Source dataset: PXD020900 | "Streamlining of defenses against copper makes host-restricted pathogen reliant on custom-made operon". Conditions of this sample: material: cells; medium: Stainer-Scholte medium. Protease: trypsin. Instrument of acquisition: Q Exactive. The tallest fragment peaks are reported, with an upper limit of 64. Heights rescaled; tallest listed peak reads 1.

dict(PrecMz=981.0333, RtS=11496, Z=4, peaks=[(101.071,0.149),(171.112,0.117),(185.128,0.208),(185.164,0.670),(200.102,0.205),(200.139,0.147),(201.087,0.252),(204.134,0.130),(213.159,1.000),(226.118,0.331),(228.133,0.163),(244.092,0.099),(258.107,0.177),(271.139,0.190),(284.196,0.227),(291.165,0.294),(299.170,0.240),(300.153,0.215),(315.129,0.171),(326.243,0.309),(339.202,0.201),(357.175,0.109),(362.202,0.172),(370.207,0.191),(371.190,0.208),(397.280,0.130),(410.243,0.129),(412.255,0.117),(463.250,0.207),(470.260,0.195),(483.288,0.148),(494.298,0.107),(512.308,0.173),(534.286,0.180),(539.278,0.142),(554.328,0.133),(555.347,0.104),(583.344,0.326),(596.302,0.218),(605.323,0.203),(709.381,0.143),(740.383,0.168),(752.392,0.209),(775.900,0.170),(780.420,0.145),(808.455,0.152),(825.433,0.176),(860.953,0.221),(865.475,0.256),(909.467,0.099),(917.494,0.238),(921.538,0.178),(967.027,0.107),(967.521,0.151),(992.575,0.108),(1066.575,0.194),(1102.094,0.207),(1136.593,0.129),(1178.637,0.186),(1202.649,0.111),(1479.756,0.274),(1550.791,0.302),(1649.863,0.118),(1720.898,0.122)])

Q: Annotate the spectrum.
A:
- y2 +GK, 204.13
- y3 +S, 291.17
- y4 +A, 362.20
- y5 +T, 463.25
- y6 +A, 534.29
- y7 +A, 605.32
- y8 +F, 752.39
- y9 +L, 865.48
- y12 +SHI, 1202.65
- y15 +GGY, 1479.76
- y15^2, 740.38
- y16 +A, 1550.79
- y16^2, 775.90
- y17 +V, 1649.86
- y17^2, 825.43
- y18 +A, 1720.90
- y18^2, 860.95
- y19^2 +L, 917.49
- y20^2 +V, 967.03
- y22^2 +AQ, 1066.58
- y23^2 +A, 1102.09
- b2 +VL, 213.16
- b3 +L, 326.24
- b4 +A, 397.28
- b5 +D, 512.31
- b6 +A, 583.34
- b8 +PQ, 808.46
- b9 +L, 921.54
- b10 +A, 992.58
- b12 +EG, 1178.64
- b5-H2O, 494.30
- a2, 185.16
- a6, 555.35
- internal-GL, 171.11
- internal-LA, 185.13
- internal-AQ, 200.10
- internal-NL-CO, 200.14
- internal-AE, 201.09
- internal-PQ, 226.12
- internal-NL, 228.13
- internal-EN, 244.09
- internal-ADA, 258.11
- internal-AAQ, 271.14
- internal-VLA, 284.20
- internal-NLA, 299.17
- internal-LAD, 300.15
- internal-AEN, 315.13
- internal-PQL, 339.20
- internal-ENL, 357.18
- internal-NLAA, 370.21
- internal-LADA, 371.19
- internal-AQVL, 412.26
- internal-PQLAE, 539.28
- internal-PQLAEG, 596.30
- Q immonium, 101.07
- y20^2+i, 967.52

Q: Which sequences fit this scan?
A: VLLADAPQLAEGLAENLAAQVLAVAGGYSHILFAATASGK (99%)

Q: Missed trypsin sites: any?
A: Zero missed sites.